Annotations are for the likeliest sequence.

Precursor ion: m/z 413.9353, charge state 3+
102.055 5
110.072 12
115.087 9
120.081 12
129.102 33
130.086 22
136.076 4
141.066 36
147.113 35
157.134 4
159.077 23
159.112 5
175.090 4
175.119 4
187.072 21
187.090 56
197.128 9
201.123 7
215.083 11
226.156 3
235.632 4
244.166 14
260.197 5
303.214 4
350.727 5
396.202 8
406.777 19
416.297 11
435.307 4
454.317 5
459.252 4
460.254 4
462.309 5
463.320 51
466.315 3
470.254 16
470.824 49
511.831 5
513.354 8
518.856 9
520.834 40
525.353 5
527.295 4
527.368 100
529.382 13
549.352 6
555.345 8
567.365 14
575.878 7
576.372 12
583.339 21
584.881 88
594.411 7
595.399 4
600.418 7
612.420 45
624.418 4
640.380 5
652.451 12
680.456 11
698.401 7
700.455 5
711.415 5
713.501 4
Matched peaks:
y9^2: 527.37
y10^2: 584.88
y8^2: 470.82
y1: 147.11
y1-H2O: 129.10
a2: 159.08
y1-NH3: 130.09
b2: 187.07
y4: 529.38
y10-NH3^2: 576.37
y3: 416.30
y9-NH3^2: 518.86
y5: 600.42
y10-H2O^2: 575.88
b6: 640.38
y8-NH3^2: 462.31
b7: 711.42
internal-LARL: 454.32
b5: 527.30
y7^2: 435.31
y6: 713.50
y2: 303.21
Match: ADLARLAIIRK
Match confidence: 0.99
Alternative assignments: n/a
Elemental formula: C55H102N18O14; Precursor mass error: +1.4 ppm; Bonds covered: 10 of 10; Taxon: Mus musculus; Order not shown by the fragments: none

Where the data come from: The specimen is from Mus musculus. Sample conditions: strain: C57BL/10J; extract: SDS lysate, MED FASP LysC and trypsin digest. Proteins were subjected to digestion with trypsin. Fragmentation: HCD; instrument: Q Exactive HF.